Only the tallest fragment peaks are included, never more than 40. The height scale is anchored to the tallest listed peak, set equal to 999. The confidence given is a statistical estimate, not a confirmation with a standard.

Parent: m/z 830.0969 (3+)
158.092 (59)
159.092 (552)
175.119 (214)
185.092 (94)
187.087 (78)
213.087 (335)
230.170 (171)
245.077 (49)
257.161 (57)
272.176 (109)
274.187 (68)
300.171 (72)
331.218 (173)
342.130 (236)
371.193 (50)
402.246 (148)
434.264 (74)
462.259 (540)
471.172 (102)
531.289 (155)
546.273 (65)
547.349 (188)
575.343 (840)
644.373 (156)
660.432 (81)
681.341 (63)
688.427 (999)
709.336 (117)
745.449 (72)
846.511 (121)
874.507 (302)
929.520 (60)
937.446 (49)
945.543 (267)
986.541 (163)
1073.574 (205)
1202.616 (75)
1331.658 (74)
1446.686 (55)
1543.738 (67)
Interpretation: [TMT6plex]-TMILWAPDEESGVWLEQVR
Probability: 0.99
Theoretical neutral mass: 2487.2671 Da
Error: +0.7 ppm
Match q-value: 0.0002
Protein: Elongator complex protein 2 (Elp2, Q496Z0)
Species: Rattus norvegicus
Neutral mass: 2487.269 Da
Peak assignments: 688.427 b4; 575.343 b3; 159.092 W immonium; 462.259 b2; 213.087 int PD; 874.507 b5; 945.543 b6; 342.130 int PDE; 175.119 y1; 1073.574 y9; 547.349 a3; 331.218 b1; 230.170 whole tag; 986.541 y8; 644.373 y5; 531.289 y4; 402.246 y3; 846.511 a5; 272.176 int LW-CO; 471.172 int PDEE; 185.092 int PD-CO; 660.432 a4; 1202.616 y10; 1331.658 y11; 434.264 a2; 300.171 int LW; 274.187 y2; 1543.738 y13; 929.520 y7; 158.092 y1-NH3; 257.161 y2-NH3; 1446.686 y12; 371.193 int LEQ; 245.077 int DE

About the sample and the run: The material is from Rattus norvegicus. Protease: trypsin. For these measurements the instrument was Orbitrap Fusion and fragmentation was done by HCD.